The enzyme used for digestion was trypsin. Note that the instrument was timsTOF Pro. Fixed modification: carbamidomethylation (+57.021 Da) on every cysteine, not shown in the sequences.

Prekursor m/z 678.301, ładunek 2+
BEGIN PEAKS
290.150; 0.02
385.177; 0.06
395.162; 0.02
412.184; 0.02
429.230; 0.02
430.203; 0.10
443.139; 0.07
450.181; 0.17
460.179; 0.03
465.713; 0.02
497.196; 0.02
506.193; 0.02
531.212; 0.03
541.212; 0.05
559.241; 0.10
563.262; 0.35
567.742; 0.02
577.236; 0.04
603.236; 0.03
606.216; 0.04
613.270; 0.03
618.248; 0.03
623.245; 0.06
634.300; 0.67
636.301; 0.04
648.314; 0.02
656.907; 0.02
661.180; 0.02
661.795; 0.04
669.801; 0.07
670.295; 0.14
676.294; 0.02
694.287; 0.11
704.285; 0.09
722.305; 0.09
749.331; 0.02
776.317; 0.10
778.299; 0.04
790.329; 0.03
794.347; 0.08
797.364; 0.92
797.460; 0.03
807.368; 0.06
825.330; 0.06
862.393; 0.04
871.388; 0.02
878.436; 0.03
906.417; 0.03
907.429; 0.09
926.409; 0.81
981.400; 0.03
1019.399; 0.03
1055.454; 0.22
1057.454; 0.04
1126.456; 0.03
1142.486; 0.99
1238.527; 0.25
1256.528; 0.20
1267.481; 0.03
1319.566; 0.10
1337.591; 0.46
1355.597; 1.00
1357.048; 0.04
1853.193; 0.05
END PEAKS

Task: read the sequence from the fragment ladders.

Given a precursor m/z of 678.301 and a charge of 2+, the neutral mass equals 1354.587 Da.

y ladder (C-terminus first), start = water + proton (19.018):
y2 290.150: +271.132 = maybe D + R; order not shown
y3 450.181: +160.031 = C(+57.02)
y4 563.262: +113.081 = L/I
y5 634.300: +71.038 = A
y6 797.364: +163.064 = Y
y7 926.409: +129.045 = E
y8 1055.454: +129.045 = E
y9 1142.486: +87.032 = S
y10 1256.528: +114.042 = N
The gap from the last y ion to the whole peptide (MH+) is 99.07, which corresponds to V

With a proton (1.007) as the starting point, the b ladder from the N-terminus reads:
b(n) 430.203: +429.196 = a gap of unknown composition
b(n) 559.241: +129.038 = E
b(n) 722.305: +163.064 = Y
b(n) 906.417: +184.112 = maybe A + L/I; order not shown
Delta mass, final b ion to full peptide (MH+ minus water): 431.17 = a gap of unknown composition

Result: VNSEEYALC[gap 271.132], incomplete where a mass is shown. I and L are not distinguished.

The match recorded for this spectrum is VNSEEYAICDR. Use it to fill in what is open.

DR accounts for the 271.132 gap (calc. 271.128).
Total: 1354.582 Da calculated, 1354.587 Da from the precursor.

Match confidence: 0.99
Explained peaks: 290.150 -> y2 | 450.181 -> y3 | 563.262 -> y4 | 634.300 -> y5 | 797.364 -> y6 | 926.409 -> y7 | 1055.454 -> y8 | 1142.486 -> y9 | 1256.528 -> y10 | 430.203 -> b4 | 559.241 -> b5 | 722.305 -> b6 | 906.417 -> b8 | 1238.527 -> y10-H2O | 412.184 -> b4-H2O | 704.285 -> b6-H2O | 776.317 -> b7-NH3 | 878.436 -> a8 | 669.801 -> parent-NH3²⁺ | 1355.597 -> parent